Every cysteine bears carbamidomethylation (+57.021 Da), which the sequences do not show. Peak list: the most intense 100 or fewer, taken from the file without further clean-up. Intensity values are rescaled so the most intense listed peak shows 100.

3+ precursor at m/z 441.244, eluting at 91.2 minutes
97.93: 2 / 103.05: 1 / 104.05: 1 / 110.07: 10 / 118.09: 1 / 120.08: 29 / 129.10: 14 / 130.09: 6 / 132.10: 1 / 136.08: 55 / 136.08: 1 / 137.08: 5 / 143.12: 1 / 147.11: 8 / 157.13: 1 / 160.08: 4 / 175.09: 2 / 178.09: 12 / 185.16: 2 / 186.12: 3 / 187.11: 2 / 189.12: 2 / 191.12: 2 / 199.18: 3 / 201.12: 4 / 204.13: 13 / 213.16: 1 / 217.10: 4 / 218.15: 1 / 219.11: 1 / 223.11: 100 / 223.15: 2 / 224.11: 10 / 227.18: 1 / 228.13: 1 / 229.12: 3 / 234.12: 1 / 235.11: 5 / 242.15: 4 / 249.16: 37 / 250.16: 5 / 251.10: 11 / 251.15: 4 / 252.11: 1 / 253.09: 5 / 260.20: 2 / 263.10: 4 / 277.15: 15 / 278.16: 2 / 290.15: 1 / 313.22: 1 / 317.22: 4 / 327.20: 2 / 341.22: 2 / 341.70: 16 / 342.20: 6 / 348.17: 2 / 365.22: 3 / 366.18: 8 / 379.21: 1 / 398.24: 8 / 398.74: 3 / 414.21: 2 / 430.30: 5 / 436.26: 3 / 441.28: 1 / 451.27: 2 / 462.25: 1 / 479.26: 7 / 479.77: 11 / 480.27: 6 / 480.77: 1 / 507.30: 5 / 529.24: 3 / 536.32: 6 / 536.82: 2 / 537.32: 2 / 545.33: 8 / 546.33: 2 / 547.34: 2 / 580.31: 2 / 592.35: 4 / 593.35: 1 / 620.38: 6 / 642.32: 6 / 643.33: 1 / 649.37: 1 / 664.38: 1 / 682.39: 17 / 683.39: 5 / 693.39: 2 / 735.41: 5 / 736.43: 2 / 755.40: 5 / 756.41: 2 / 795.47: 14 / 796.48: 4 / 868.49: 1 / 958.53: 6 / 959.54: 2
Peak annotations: 147.11: y1, 204.13: y2, 317.22: y3, 430.30: y4, 545.33: y5, 682.39: y6, 341.70: y6^2, 795.47: y7, 398.24: y7^2, 958.53: y8, 479.77: y8^2, 536.32: y9^2, 251.10: b2, 129.10: y1-H2O, 130.09: y1-NH3, 186.12: y2-H2O, 187.11: y2-NH3, 664.38: y6-H2O, 223.11: a2, 199.18: internal-LL-CO, 201.12: internal-DL-CO, 223.15: internal-LH-CO, 227.18: internal-LL, 229.12: internal-DL, 249.16: internal-YI-CO, 251.15: internal-LH, 253.09: internal-HD, 277.15: internal-YI, 366.18: internal-LHD, 414.21: internal-YLH, 479.26: internal-LHDL, 529.24: internal-YLHD, 110.07: immonium H, 136.08: immonium Y, 137.08: immonium Y 13C, 224.11: a2 13C, 250.16: internal-YI-CO 13C, 252.11: b2 13C, 278.16: internal-YI 13C, 342.20: y6^2 13C, 398.74: y7^2 13C, 480.27: y8^2 13C, 480.77: y8^2 13C2, 536.82: y9^2 13C, 537.32: y9^2 13C2, 546.33: y5 13C, 683.39: y6 13C, 796.48: y7 13C, 959.54: y8 13C
Interpretation: SYIYLHDLLGK
Confidence in the match: 0.99
Runners-up: n/a
Chemical formula: C63H96N14O17
Theoretical neutral mass: 1320.7078 Da
Matched intensity: 76%
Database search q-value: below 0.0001
Protein's organism: Nematostella vectensis

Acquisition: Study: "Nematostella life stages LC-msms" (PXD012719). The origin of the sample is Nematostella vectensis. Digestion was done with trypsin. Fragmentation was carried out by HCD, with Q Exactive as the instrument.